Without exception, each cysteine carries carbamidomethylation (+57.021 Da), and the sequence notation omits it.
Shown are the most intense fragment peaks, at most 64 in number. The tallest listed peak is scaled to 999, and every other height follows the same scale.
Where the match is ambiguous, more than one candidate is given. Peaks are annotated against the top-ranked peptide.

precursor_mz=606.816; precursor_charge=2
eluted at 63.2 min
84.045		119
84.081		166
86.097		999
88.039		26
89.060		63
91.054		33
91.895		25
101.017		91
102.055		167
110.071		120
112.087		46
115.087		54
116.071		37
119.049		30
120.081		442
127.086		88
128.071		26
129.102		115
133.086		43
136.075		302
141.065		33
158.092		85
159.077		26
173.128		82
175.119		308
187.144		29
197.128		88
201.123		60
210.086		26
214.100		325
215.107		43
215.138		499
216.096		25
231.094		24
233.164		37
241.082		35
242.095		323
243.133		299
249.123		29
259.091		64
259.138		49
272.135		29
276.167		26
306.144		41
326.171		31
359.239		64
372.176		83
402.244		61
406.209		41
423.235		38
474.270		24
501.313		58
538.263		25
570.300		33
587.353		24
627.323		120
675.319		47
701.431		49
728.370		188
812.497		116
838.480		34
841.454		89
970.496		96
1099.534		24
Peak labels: y1 175.119, y2 276.167, y3 423.235, y4 570.300, y5 627.323, y6 728.370, y7 841.454, y8 970.496, y9 1099.534, b2 243.133, b3 372.176, y1-17 158.092, y2-17 259.138, y3-17 406.209, a2 215.138, int TG-18 141.065, int TG 159.077, int EE-18 241.082, int FT 249.123, int EE 259.091, int TGF 306.144, immonium E-18 84.045, immonium L/I 86.097, immonium E 102.055, immonium R-17 112.087, immonium F 120.081
Leading candidate: LEEITGFFTR (0.99)
Modifications: none; Formula: C56H85N13O17; Calculated monoisotopic mass: 1211.6186 Da; Backbone bonds with an ion: 9 of 9; From protein: Sulfhydryl oxidase (QSOX1, A0A6J0ATI7); Location: 172-181; Taxon: Vicugna pacos; Stretches of unproven order: none

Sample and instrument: The sample was sourced from Vicugna pacos. Experimental condition: material: follicular fluid; time: preovulatory (7-9 mm follicles). Protease: trypsin. Data were collected with HCD fragmentation on Q Exactive.